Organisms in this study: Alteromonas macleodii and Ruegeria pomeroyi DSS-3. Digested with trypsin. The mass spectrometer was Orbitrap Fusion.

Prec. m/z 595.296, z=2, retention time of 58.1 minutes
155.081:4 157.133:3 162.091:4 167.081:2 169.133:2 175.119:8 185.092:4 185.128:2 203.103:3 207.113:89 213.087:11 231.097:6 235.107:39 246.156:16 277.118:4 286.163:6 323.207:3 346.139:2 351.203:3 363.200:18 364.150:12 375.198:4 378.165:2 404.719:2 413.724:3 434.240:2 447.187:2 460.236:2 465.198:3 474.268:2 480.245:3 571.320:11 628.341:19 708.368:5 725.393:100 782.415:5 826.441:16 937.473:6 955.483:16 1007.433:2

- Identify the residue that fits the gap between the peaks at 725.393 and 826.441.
  A difference of 101.048 is observed; it matches threonine (T), residue mass 101.048.

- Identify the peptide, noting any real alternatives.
  SFETPGPVEAR
Match probability: 0.99

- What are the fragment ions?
  * 175.119 = y1
* 246.156 = y2
* 375.198 = y3
* 474.268 = y4
* 571.320 = y5
* 286.163 = y5 2+
* 628.341 = y6
* 725.393 = y7
* 363.200 = y7 2+
* 826.441 = y8
* 413.724 = y8 2+
* 955.483 = y9
* 235.107 = b2
* 364.150 = b3
* 465.198 = b4
* 708.368 = y7-NH3
* 404.719 = y8-H2O 2+
* 937.473 = y9-H2O
* 346.139 = b3-H2O
* 447.187 = b4-H2O
* 207.113 = a2
* 155.081 = int. PG
* 203.103 = int. ET-CO
* 213.087 = int. ET-H2O
* 231.097 = int. ET
* 277.118 = int. FE
* 351.203 = int. PGPV
* 378.165 = int. FET
* 480.245 = int. PGPVE

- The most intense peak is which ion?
  m/z 725.393 is assigned as y7, that is, the last 7 residues (PGPVEAR), charge 1+.

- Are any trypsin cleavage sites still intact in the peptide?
  No missed cleavages.